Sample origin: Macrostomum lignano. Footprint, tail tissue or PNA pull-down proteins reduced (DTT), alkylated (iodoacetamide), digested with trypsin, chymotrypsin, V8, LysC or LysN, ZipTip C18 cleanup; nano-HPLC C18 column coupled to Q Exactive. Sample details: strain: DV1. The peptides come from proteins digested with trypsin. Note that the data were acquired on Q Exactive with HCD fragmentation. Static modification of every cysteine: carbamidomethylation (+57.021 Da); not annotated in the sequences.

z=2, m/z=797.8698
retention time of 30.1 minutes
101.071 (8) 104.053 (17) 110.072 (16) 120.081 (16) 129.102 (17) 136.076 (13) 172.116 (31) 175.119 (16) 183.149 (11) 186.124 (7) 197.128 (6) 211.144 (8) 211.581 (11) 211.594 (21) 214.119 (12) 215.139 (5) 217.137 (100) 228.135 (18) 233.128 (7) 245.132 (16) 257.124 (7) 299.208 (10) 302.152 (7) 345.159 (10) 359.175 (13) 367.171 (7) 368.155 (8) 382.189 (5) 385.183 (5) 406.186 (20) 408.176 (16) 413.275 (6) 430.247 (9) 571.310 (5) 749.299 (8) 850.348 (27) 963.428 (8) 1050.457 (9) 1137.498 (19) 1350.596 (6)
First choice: MIGGVSSITNNDCAR
Certainty: 0.99
Next best: none
Mods: only the fixed ones | Elemental formula: C62H107N21O24S2 | Error: +0.7 ppm | Intensity explained: 55% | Cleavages seen: 10 of 14 | Observed mass: 1593.725 Da | Stretches of unproven order: M1-I2, N10-D12, C13-A14
Fragment ions: 217.137 a2; 850.348 y7; 406.186 y3; 1137.498 y10; 228.135 int. IGG; 104.053 immonium M; 245.132 b2; 175.119 y1; 359.175 b4; 214.119 int. GGV; 1050.457 y9; 963.428 y8; 749.299 y6; 302.152 b3; 197.128 int. IT-18; 1350.596 y13; 215.139 int. IT